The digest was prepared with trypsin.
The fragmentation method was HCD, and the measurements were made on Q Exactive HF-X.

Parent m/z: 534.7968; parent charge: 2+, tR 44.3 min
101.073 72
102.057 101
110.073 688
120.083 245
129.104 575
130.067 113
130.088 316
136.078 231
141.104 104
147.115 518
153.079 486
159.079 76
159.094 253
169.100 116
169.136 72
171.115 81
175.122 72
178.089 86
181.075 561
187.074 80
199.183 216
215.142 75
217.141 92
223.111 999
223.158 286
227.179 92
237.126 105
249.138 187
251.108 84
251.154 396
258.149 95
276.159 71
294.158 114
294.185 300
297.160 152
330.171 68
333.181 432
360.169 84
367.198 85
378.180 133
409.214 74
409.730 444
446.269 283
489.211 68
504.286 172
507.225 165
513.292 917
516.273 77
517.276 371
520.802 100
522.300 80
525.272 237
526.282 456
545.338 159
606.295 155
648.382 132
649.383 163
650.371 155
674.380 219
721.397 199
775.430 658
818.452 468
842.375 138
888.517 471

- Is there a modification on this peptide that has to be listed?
  Yes, the following: carbamylation on the N-terminus.

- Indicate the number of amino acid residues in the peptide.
  Residue count: 9.

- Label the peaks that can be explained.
  102.057: immonium E, 110.073: immonium H, 129.104: y1-H2O, 130.088: y1-NH3, 147.115: y1, 153.079: a1, 181.075: b1, 258.149: y2-H2O, 276.159: y2, 294.158: b2, 330.171: internal TEV, 333.181: y3, 446.269: y4, 526.282: prec-NH3 2+, 545.338: y5, 674.380: y6, 775.430: y7, 888.517: y8

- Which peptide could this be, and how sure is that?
  [Carbamyl]-HLTEVLGEK - fairly high

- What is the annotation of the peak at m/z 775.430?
  The signal at m/z 775.430 is annotated y7: the last 7 residues (TEVLGEK), charge 1+.

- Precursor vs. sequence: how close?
  Error in ppm: +16.8 (calculated m/z 534.7878).